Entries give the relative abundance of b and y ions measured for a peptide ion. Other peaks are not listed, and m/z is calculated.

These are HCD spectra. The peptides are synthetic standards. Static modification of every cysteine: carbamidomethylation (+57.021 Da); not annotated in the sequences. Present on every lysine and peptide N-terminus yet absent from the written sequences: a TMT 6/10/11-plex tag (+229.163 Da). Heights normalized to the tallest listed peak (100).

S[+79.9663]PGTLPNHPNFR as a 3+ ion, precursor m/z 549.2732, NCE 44
175.12: 51 y1+;
267.15: 5 y4++;
322.19: 9 y2+;
335.67: 2 y5++;
397.17: 48 b1+;
436.23: 11 y3+;
533.28: 100 y4+;
551.24: 12 b3+;
670.34: 11 y5+;
784.38: 8 y6+;
881.44: 16 y7+

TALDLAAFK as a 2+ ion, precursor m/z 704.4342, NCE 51
331.22: 54 b1+;
376.28: 18 y1+;
402.26: 40 b2+;
515.34: 14 b3+;
523.34: 11 y2+;
594.38: 6 y3+;
630.37: 100 b4+;
665.42: 4 y4+;
743.45: 13 b5+;
778.50: 1 y5+;
814.49: 6 b6+

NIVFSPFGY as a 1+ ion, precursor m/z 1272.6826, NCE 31
344.21: 34 b1+;
386.17: 2 y3+;
457.30: 72 b2+;
483.22: 12 y4+;
556.37: 100 b3+;
570.26: 5 y5+;
703.43: 79 b4+;
790.47: 72 b5+;
887.52: 1 b6+;
1034.59: 7 b7+;
1091.61: 5 b8+

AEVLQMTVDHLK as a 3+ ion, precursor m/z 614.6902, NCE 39
301.21: 7 b1+;
313.71: 40 y3++;
371.23: 18 y4++;
376.28: 100 y1+;
420.76: 6 y5++;
430.25: 31 b2+;
471.28: 8 y6++;
489.36: 95 y2+;
529.32: 80 b3+;
536.80: 4 y7++;
600.83: 1 y8++;
626.42: 55 y3+;
642.40: 74 b4+;
657.38: 2 y9++;
677.36: 6 b10++;
733.90: 2 b11++;
741.45: 36 y4+;
770.46: 71 b5+;
840.51: 14 y5+;
901.50: 18 b6+;
941.56: 10 y6+;
1002.55: 9 b7+;
1072.60: 6 y7+;
1101.62: 2 b8+;
1200.66: 2 y8+;
1216.64: 16 b9+;
1313.74: 1 y9+